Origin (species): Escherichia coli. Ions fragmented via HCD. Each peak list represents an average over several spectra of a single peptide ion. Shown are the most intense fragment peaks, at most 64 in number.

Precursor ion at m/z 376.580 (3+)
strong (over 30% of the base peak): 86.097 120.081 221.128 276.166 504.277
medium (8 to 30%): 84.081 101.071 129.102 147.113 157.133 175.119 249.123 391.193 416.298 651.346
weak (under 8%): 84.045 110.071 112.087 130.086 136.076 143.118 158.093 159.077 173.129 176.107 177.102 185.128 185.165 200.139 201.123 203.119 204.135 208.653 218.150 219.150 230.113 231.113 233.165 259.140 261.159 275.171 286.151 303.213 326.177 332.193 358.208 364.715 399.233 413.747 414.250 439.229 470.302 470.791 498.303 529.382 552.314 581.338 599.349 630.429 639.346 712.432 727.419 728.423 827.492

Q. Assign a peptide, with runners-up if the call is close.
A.
1) ERIVTLLKR [0.99]

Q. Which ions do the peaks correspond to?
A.
y(1): 175.119
y(2): 303.213
y(3): 416.298
y(3)++: 208.653
y(4): 529.382
y(5): 630.429
b(2): 286.151
b(3): 399.233
b(4): 498.303
b(5): 599.349
b(6): 712.432
y(1)-NH3: 158.093
y(3)-NH3++: 200.139
b(5)-H2O: 581.338
a(4): 470.302
Imm-E-H2O: 84.045
Imm-K-NH3: 84.081
Imm-L/I: 86.097
Imm-R-NH3: 112.087